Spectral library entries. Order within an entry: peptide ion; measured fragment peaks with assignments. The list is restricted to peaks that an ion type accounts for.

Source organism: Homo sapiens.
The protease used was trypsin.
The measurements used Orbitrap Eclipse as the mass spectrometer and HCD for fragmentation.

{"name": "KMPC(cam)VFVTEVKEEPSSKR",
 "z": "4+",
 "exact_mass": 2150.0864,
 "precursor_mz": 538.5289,
 "mz": [120.0804, 175.1195, 258.0912, 260.1061, 287.6700, 357.1590, 382.1880, 480.7635, 504.2267, 517.2267, 530.2958, 574.3333, 594.8107, 616.2965, 631.3243, 631.6613, 645.3401, 694.8750, 703.3739, 746.3463, 763.3707, 768.4073, 768.9119, 817.9461, 818.4440, 832.4178, 897.9550, 960.5147],
 "intensity": [53.3, 15.9, 16.1, 9.4, 24.2, 20.4, 13.6, 25.4, 10.0, 16.3, 24.5, 36.5, 13.7, 43.9, 47.7, 66.3, 100.0, 64.6, 23.4, 11.4, 22.5, 26.2, 43.7, 13.8, 20.5, 41.4, 14.9, 23.2],
 "label": ["immonium F", "y1", "internal-PC(cam)", "internal-C(cam)V", "y5++", "internal-PC(cam)V", "b6++", "y8++", "internal-PC(cam)VF", "b4", "y9++", "y5", "y10++", "b5", "y16+++", "y16+++ M+1", "y11++", "y12++", "y6", "b6-NH3", "b6", "y13++", "y13++ M+1", "y14++", "y14++ M+1", "y7", "y15++", "y8"]}
Chance of being right: 99%